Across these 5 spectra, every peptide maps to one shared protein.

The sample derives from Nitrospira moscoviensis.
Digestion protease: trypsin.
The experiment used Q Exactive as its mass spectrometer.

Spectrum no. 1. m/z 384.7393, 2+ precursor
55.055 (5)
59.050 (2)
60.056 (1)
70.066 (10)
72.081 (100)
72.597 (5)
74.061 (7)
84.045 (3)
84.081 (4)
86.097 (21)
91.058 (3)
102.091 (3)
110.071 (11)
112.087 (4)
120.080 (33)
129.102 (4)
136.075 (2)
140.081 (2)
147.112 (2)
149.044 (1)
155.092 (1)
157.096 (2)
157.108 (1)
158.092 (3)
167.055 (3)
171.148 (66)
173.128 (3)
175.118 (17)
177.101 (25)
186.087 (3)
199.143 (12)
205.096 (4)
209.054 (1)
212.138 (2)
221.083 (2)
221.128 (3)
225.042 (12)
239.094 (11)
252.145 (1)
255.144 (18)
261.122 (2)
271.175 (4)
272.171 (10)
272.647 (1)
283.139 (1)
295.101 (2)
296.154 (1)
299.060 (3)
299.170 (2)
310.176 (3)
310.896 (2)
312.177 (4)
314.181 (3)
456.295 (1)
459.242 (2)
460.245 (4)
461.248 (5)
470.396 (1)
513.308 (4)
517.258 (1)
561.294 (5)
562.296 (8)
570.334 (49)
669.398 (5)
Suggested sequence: VVGGAIPR
Chance of being right: 99%
Peak identities: imm(P) at 70.066, imm(V) at 72.081, imm(L/I) at 86.097, imm(R-NH3) at 112.087, int VG-CO at 129.102, int VG at 157.096, y1-H2O at 157.108, y1-NH3 at 158.092, a2 at 171.148, y1 at 175.118, int GGA at 186.087, b2 at 199.143, y2-NH3 at 255.144, y2 at 272.171, int GGAI at 299.170, y4 at 456.295, y5 at 513.308, y6 at 570.334, y7 at 669.398

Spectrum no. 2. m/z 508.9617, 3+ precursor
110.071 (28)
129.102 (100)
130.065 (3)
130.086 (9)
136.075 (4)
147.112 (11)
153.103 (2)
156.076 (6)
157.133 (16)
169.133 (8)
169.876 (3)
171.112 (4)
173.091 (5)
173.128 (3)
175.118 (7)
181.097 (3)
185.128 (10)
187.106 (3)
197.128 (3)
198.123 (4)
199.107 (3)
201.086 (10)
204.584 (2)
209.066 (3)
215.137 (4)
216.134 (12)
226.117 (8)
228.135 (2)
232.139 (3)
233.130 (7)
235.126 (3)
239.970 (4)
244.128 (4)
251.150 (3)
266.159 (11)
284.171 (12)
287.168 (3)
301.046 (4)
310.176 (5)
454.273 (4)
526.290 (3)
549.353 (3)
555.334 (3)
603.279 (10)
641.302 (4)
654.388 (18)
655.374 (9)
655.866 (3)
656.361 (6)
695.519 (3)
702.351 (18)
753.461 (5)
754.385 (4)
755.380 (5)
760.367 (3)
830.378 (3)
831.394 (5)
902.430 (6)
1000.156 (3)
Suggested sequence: SKAEIDKVSLGLHK
Chance of being right: 99%
Peak identities: imm(H) at 110.071, y1-H2O at 129.102, y1-NH3 at 130.086, y1 at 147.112, b2-H2O at 198.123, b2-NH3 at 199.107, b2 at 216.134, y2-H2O at 266.159, y2 at 284.171, b3 at 287.168, y4 at 454.273, y10++ at 555.334, y6 at 654.388, y12++ at 655.374, y7 at 753.461, b7-NH3 at 755.380

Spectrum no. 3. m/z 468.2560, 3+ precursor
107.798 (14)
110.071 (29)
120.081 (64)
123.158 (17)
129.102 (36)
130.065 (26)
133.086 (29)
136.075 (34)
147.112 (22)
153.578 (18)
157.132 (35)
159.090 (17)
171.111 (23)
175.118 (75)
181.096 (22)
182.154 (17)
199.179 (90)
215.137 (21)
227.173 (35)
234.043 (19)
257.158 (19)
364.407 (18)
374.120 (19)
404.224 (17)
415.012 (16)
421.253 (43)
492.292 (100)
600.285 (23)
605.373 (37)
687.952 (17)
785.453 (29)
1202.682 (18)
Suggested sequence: LIEEDPTLAFVR
Chance of being right: 99%
Peak identities: imm(F) at 120.081, y1 at 175.118, a2 at 199.179, int TL at 215.137, b2 at 227.173, y2-NH3 at 257.158, int EED at 374.120, y3-NH3 at 404.224, y3 at 421.253, y4 at 492.292, b5 at 600.285, y5 at 605.373

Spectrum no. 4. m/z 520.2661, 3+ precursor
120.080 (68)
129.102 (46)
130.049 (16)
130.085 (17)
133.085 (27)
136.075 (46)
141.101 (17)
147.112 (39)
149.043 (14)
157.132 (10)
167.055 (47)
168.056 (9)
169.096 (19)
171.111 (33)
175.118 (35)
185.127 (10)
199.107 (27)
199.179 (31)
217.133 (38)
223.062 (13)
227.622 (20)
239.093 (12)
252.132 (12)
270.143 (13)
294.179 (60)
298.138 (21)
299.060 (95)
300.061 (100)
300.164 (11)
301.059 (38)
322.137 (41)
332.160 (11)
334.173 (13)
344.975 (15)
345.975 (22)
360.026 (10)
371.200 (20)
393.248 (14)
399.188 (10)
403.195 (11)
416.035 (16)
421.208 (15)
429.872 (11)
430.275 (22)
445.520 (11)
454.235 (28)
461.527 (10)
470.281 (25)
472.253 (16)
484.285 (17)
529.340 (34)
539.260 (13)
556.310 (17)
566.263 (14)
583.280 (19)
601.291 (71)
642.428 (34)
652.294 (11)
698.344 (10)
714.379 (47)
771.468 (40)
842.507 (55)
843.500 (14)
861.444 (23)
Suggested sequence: KGNATEPFSAYVFK
Chance of being right: 99%
Peak identities: imm(F) at 120.080, y1-H2O at 129.102, y1-NH3 at 130.085, imm(Y) at 136.075, y1 at 147.112, b2-NH3 at 169.096, b5-H2O++ at 227.622, y4-NH3++ at 270.143, y2 at 294.179, b3 at 300.164, int SAY at 322.137, int PFS at 332.160, int AYV at 334.173, b4 at 371.200, y3 at 393.248, int ATEP at 399.188, int PFSA at 403.195, int SAYV at 421.208, b5-H2O at 454.235, b5 at 472.253, y4 at 556.310, int PFSAY at 566.263, b6-H2O at 583.280, b6 at 601.291, b7 at 698.344, y6 at 714.379, y7 at 861.444

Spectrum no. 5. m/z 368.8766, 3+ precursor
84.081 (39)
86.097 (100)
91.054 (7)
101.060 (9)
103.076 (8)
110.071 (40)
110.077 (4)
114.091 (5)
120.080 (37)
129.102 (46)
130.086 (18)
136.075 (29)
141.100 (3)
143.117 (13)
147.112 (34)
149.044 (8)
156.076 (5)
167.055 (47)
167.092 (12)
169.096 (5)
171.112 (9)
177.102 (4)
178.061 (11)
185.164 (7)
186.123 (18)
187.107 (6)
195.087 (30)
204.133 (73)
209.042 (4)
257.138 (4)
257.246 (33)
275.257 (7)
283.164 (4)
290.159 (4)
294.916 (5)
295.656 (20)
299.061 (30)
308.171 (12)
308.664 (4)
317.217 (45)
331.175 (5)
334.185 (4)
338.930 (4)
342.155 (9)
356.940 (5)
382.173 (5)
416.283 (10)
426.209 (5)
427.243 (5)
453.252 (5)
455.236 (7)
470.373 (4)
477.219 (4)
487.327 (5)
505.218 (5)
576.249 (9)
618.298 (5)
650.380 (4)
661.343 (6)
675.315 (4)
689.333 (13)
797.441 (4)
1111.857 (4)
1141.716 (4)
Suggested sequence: LGHFYAVLGK
Chance of being right: 99%
Peak identities: imm(K-NH3) at 84.081, imm(L/I) at 86.097, imm(H) at 110.071, imm(F) at 120.080, y1-H2O at 129.102, y1-NH3 at 130.086, imm(Y) at 136.075, a2 at 143.117, y1 at 147.112, int GH-CO at 167.092, b2 at 171.112, y2-H2O at 186.123, y2-NH3 at 187.107, int GH at 195.087, y2 at 204.133, b3-H2O at 290.159, b3 at 308.171, y3 at 317.217, int GHF at 342.155, int FYA at 382.173, y4 at 416.283, a4 at 427.243, b4 at 455.236, y5 at 487.327, int GHFY at 505.218, b5 at 618.298, y6 at 650.380, a6 at 661.343, b6 at 689.333, y7 at 797.441

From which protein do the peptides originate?
Elongation factor G (fusA, A0A0K2GC98).

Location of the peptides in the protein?
KGNATEPFSAYVFK (302-315), LGHFYAVLGK (352-361), SKAEIDKVSLGLHK (416-429), LIEEDPTLAFVR (430-441), VVGGAIPR (528-535).

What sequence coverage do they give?
The covered part amounts to 58 of 700 residues (8%).